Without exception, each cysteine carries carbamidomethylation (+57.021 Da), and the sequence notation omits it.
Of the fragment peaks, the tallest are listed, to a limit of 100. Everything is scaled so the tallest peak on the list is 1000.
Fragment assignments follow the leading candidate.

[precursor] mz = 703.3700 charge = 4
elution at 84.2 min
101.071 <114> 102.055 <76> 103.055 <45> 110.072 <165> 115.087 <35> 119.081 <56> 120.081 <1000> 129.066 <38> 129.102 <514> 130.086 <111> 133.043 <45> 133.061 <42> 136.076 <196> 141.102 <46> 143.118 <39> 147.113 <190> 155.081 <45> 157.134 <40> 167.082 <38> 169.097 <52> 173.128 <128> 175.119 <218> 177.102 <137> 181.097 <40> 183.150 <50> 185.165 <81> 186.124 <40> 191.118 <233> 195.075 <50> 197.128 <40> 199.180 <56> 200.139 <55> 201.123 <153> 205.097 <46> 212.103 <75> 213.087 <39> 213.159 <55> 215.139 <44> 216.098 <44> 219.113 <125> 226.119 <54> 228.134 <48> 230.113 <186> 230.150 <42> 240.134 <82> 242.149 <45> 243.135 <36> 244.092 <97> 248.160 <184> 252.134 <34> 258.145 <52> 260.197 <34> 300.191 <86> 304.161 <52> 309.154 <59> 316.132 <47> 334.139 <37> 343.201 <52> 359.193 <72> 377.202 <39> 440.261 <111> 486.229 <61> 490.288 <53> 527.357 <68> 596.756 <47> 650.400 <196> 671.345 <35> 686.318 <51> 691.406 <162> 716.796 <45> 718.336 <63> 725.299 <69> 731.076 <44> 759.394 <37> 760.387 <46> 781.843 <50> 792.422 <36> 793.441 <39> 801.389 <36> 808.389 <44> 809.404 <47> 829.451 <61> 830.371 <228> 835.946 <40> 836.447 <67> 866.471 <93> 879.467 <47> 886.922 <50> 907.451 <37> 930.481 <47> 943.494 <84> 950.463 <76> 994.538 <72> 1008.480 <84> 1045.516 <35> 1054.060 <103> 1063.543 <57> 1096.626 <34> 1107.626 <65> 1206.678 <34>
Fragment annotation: 101.07 -> imm. Q, 102.06 -> imm. E, 120.08 -> imm. F, 129.10 -> y1-H2O, 130.09 -> y1-NH3, 147.11 -> y1, 191.12 -> a2, 219.11 -> b2, 230.15 -> y2-H2O, 248.16 -> y2, 309.15 -> int(NPP), 316.13 -> b3-H2O, 334.14 -> b3, 359.19 -> y3-H2O, 377.20 -> y3, 486.23 -> int(DQKN), 490.29 -> y4, 686.32 -> b6-H2O, 691.41 -> y12^2+, 801.39 -> b7, 835.95 -> y15^2+, 836.45 -> y15^2+ iso1, 1054.06 -> y19^2+
Best hit: FADQKNPPNQSSN[+0.9840]ERPPSLLVIETK, 0.45 or FADQKNPPNQSSNERPPSLLVIETK selected as M+1, 0.40 or something else, 0.15
The 1 Da shift has two readings: isotope or deamidation.
Protein: U2 snRNP-associated SURP motif-containing protein (U2SURP, O15042) | Observed mass: 2809.451 Da

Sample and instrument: The biological source of the sample is Homo sapiens. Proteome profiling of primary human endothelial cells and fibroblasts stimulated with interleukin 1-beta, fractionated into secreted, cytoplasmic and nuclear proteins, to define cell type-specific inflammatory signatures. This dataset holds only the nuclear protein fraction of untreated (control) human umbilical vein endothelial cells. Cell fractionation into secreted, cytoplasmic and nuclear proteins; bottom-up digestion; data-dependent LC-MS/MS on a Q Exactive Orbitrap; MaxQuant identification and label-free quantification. Digestion: trypsin. Which fragmentation method? HCD.